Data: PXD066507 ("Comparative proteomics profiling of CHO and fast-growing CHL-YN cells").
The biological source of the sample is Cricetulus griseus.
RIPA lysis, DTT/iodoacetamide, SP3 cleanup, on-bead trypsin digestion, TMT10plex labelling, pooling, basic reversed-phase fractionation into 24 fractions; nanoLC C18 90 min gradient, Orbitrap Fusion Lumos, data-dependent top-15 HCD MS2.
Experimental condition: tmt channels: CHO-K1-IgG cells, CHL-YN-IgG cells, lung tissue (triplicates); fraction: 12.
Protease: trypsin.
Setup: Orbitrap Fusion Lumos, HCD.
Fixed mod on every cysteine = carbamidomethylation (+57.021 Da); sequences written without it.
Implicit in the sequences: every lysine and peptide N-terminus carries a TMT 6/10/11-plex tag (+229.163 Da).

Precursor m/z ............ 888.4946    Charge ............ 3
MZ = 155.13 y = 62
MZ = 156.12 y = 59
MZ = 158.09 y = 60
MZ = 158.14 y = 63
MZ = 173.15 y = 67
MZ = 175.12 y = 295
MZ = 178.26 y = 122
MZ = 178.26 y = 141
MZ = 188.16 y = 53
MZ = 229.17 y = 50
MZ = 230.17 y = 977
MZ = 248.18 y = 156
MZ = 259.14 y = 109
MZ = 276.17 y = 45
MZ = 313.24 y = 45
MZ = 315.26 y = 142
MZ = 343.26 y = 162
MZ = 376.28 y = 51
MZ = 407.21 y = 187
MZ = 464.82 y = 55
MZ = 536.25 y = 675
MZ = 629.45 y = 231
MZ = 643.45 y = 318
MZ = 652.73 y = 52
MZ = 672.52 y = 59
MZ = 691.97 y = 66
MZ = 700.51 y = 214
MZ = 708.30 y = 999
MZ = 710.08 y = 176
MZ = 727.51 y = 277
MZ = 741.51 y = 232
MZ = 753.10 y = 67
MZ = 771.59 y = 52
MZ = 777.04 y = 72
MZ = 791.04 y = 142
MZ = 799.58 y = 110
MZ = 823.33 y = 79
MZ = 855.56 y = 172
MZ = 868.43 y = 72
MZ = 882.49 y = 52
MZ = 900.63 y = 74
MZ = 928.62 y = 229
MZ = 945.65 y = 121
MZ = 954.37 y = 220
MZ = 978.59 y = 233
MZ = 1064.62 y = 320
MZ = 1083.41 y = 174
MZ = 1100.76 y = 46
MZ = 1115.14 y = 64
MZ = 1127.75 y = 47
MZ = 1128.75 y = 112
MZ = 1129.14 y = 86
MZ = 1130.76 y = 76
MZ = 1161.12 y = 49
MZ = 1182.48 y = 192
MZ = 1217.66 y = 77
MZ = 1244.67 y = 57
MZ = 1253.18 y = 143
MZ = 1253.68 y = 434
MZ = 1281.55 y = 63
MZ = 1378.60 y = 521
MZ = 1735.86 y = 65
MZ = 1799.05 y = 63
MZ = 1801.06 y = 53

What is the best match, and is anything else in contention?
IKVEKPVVEMDGDEMTR [secure, 99%]

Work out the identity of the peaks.
708.30 y6, 230.17 intact tag, 536.25 y4, 1378.60 y12, 1064.62 b13++, 643.45 b5++, 175.12 y1, 978.59 b11++, 741.51 b7++, 928.62 b4, 954.37 y8, 700.51 b2, 1182.48 y10, 407.21 y3, 1083.41 y9, 855.56 b9++, 343.26 b1, 791.04 b8++, 315.26 a1, 799.58 b3, 259.14 y2-NH3, 1129.14 b14++, 823.33 y7, 900.63 a4, 868.43 y13++, 691.97 b6++, 1735.86 y13, 1281.55 y11, 158.09 y1-NH3, 672.52 a2, 464.82 b4++, 882.49 prec-H2O+++, 771.59 a3, 1161.12 y16++, 276.17 y2

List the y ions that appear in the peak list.
y1, y2, y3, y4, y6, y7, y8, y9, y10, y11, y12, y13 and y16.

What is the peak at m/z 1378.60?
Assignment for m/z 1378.60: y12, i.e. the last 12 residues (PVVEMDGDEMTR), charge 1+.

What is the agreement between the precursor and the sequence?
The error is -0.9 ppm, given a calculated m/z of 888.4954.

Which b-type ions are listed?
b1, b2, b3, b4, b5, b6, b7, b8, b9, b11, b13 and b14.